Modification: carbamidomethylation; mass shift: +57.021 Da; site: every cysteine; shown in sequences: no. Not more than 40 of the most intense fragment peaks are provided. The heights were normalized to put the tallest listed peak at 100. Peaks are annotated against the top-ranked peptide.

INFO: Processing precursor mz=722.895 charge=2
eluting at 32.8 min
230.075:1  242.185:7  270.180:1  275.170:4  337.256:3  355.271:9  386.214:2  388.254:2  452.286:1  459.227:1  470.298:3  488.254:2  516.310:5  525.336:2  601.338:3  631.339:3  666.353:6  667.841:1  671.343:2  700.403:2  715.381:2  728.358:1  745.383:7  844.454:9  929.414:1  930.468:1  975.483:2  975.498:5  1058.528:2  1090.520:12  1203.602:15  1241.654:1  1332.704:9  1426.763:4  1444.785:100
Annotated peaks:
230.075  internal ND
242.185  b2
275.170  y3
337.256  b3-H2O
355.271  b3
388.254  y4
452.286  b4-H2O
459.227  internal IDMV
470.298  b4
488.254  y9^2+
516.310  y5
601.338  b5
631.339  y6
666.353  y12^2+
700.403  b6
728.358  y7-NH3
745.383  y7
844.454  y8
975.498  y9
1090.520  y10
1203.602  y11
1241.654  b11
1444.785  precursor
Potential peptides:
1. LKIDMVNDQLAGK (prob. 99%)
Modified residues: none
Calculated mass: 1443.7755 Da
Explained intensity: 88%
Bonds covered: 11 of 12
Source protein: Outer membrane protein assembly factor BamD (bamD, Q9A6U9)
Protein positions: 164-176

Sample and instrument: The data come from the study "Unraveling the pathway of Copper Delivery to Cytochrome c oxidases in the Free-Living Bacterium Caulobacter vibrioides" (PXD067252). The material is from Caulobacter vibrioides NA1000. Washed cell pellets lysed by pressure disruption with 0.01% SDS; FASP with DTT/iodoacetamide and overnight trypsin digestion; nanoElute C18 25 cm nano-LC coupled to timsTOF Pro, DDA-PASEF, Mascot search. Experimental condition: strain: NA1000; material: whole cells. Protein cleavage by trypsin. Mass spectrometer: timsTOF Pro.